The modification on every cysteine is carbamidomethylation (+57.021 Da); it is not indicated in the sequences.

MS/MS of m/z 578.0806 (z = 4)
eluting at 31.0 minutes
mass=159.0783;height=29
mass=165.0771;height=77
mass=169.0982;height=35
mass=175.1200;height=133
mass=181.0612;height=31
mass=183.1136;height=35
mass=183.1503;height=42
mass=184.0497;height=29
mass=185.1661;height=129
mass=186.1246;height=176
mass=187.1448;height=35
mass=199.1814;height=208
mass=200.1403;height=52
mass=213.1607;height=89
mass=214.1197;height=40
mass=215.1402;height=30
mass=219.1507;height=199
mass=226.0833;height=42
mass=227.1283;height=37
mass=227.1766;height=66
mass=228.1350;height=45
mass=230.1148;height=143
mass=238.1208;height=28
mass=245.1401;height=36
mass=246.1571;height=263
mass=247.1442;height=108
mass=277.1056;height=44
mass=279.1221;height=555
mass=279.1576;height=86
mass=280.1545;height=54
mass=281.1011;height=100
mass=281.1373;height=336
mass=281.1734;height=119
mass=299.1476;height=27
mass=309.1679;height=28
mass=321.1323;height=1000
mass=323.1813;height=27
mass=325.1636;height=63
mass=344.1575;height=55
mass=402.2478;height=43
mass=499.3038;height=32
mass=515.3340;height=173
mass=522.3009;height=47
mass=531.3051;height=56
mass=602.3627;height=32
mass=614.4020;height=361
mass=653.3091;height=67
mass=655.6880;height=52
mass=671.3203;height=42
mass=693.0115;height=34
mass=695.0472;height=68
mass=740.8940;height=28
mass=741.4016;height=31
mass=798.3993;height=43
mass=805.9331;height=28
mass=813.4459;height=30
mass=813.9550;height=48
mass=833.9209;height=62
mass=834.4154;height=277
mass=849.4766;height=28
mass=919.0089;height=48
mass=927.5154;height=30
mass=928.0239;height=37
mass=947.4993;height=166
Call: ILTQNIQVIQDTMRRPNLR (probable)
Modifications: none | Share of listed intensity explained: 12% | Cleavages seen: 7 of 18 | Observed mass: 2308.293 Da | Residues whose order the peaks leave open: T3-Q4, N5-I6, Q7-D11, T12-R15, N17-L18
Fragment ions: 199.18 [a2], 175.12 [y1], 695.05 [y17^3], 227.18 [b2], 813.96 [y13^2], 919.01 [y15-17^2], 522.30 [y8^2], 402.25 [y3], 928.02 [y15^2 13C], 499.30 [y4], 741.40 [y12-17^2], 927.52 [y15^2]

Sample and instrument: Sample: Mus musculus. Sample details: strain: C57BL/6; material: testis extract; genotype: Mael knockout; time: 3 months of age; treatment: anti-ORF1p immunoprecipitation; rnase treatment: none. Digestion was done with trypsin. Which instrument and fragmentation? Q Exactive and HCD.